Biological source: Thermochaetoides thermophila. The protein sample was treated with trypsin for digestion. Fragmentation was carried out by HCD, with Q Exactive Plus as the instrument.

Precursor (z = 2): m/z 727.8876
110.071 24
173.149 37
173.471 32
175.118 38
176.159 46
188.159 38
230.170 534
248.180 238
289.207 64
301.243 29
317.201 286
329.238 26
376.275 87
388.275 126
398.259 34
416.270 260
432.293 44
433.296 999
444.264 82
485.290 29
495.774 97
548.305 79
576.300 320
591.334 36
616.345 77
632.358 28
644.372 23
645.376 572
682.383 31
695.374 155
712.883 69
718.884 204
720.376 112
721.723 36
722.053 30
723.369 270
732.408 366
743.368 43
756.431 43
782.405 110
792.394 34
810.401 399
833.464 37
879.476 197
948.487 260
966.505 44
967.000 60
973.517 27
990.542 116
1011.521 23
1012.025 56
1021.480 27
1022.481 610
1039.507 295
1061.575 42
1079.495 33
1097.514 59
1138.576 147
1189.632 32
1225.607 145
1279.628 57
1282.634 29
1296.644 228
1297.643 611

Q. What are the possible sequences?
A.
1) [TMT6plex]-SVC[Carbamidomethyl]FSPDGK[TMT6plex] (confidence 99%)

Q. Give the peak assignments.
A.
mz,ion
230.170,whole tag
289.207,a1
317.201,b1
376.275,y1
388.275,a2
398.259,b2-H2O
416.270,b2
433.296,y2
548.305,a3
576.300,b3
645.376,y4
695.374,a4
718.884,precursor-H2O 2+
723.369,b4
732.408,y5
782.405,a5
792.394,b5-H2O
810.401,b5
879.476,y6
1022.481,b7
1039.507,y7
1079.495,b8
1138.576,y8

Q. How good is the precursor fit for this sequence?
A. Taking 727.8893 as the calculated m/z, the error equals -2.4 ppm.

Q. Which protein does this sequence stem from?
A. Putative transcriptional repressor protein (CTHT_0070220, G0SHJ3, Chaetomium thermophilum), residues 365 to 373.